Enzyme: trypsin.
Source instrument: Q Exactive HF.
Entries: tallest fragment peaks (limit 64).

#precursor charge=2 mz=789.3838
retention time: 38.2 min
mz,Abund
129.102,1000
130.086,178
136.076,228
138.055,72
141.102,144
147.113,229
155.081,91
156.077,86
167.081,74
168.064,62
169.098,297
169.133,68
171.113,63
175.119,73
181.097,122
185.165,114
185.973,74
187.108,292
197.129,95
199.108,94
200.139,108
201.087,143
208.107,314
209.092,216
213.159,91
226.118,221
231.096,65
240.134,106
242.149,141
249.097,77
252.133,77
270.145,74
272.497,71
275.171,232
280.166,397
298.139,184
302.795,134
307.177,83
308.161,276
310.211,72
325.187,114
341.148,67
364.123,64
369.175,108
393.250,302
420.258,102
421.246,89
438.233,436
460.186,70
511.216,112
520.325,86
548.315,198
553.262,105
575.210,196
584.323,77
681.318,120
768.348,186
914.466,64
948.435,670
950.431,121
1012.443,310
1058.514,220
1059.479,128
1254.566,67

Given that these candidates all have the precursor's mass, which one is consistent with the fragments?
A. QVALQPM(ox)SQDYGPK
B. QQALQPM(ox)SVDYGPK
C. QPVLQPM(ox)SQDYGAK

C, peptide QPVLQPM(ox)SQDYGAK. Tally of matched b and y ions: 1 for A, 1 for B and 9 for C.

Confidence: 99%
Assigned peaks: 129.102: y1-H2O; 130.086: y1-NH3; 136.076: imm. Y; 147.113: y1; 200.139: y2-H2O; 208.107: b2-H2O; 209.092: b2-NH3; 226.118: b2; 275.171: y3; 307.177: b3-H2O; 308.161: b3-NH3; 310.211: internal PVL; 325.187: b3; 420.258: b4-H2O; 421.246: b4-NH3; 438.233: y4; 460.186: internal QPM(ox)S; 548.315: b5-H2O; 553.262: y5; 575.210: internal PM(ox)SQD; 681.318: y6; 768.348: y7; 948.435: y9-CH4SO; 1012.443: y9